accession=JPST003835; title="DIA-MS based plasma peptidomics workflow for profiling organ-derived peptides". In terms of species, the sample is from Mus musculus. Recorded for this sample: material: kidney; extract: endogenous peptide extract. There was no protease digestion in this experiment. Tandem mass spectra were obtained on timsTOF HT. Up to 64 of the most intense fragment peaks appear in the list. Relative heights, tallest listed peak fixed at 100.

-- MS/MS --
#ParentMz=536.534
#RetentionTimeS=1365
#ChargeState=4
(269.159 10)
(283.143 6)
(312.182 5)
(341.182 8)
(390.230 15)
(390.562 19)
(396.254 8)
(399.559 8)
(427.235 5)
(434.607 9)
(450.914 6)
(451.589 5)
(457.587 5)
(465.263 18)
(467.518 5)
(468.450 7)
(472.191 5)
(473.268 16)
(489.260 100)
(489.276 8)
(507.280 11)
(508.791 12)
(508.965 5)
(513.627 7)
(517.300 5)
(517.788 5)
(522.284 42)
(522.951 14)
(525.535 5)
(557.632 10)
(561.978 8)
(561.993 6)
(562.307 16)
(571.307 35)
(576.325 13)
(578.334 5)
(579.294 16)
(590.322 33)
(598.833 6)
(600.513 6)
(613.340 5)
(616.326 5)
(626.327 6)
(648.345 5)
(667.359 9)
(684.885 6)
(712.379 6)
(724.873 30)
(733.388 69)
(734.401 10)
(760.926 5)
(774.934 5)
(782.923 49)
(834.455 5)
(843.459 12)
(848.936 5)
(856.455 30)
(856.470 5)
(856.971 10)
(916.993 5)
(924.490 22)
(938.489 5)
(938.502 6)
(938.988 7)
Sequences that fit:
1. LRRPPGREAYPGDVFYLH	0.90
PTMs: none
Molecular formula: C99H147N29O25
Monoisotopic mass: 2142.1123 Da
From protein: ATP synthase F(1) complex subunit alpha, mitochondrial (Atp5f1a, Q03265)
Protein positions: 328-345
Species: Mus musculus
Order not fixed by the main ion series: L1-A9, P11-G12, L17-H18
Peak annotations: 269.159 [y2], 399.559 [b10+++], 450.914 [b12+++], 473.268 [b8-NH3++], 489.260 [b13+++], 508.791 [b9-NH3++], 517.300 [b9++], 522.284 [b14+++], 571.307 [b15+++], 579.294 [y4], 590.322 [b10-NH3++], 598.833 [b10++], 667.359 [b12-NH3++], 724.873 [b13-NH3++], 733.388 [b13++], 782.923 [b14++], 856.455 [b15++]